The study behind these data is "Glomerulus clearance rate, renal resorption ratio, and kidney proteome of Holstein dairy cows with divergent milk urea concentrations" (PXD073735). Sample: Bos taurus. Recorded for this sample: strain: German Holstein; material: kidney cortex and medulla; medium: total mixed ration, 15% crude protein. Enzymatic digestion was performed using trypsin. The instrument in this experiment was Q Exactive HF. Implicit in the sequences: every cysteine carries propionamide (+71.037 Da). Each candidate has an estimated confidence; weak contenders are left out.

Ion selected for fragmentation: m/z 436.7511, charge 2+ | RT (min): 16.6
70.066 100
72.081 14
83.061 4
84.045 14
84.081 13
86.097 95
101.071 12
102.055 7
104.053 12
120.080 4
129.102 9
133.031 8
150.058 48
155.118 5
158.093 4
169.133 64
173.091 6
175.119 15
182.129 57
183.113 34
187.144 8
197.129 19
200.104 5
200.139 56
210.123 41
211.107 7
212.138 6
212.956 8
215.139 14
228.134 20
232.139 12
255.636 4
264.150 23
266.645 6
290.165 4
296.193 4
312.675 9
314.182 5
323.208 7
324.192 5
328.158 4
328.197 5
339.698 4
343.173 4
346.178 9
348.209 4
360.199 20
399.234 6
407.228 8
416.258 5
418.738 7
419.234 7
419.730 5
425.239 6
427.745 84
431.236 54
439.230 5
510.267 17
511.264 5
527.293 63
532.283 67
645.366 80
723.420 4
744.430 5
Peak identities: 175.119 y1 +R, 232.139 y2 +G, 360.199 y3 +Q, 431.236 y4 +A, 532.283 y5 +T, 266.645 y5^2+, 645.366 y6 +L, 744.430 y7 +V, 228.134 b2 +QV, 158.093 y1-NH3, 343.173 y3-NH3, 314.182 y6-H2O^2+, 210.123 b2-H2O, 211.107 b2-NH3, 323.208 b3-H2O, 324.192 b3-NH3, 425.239 b4-NH3, 101.071 a1, 200.139 a2, 427.745 p-H2O^2+, 173.091 int TA, 187.144 int LT-CO, 197.129 int LT-H2O, 200.104 int AQ, 215.139 int LT, 72.081 V immonium, 84.045 Q-NH3 immonium, 86.097 L/I immonium
Proposed peptide: QVLTAQGR, 99%
Modifications: none
Elemental formula: C36H65N13O12
Monoisotopic mass: 871.4876 Da
Precursor mass error: +0.1 ppm
Share of listed intensity explained: 54%
Bonds covered: 7 of 7
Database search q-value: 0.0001
Order not shown by the fragments: none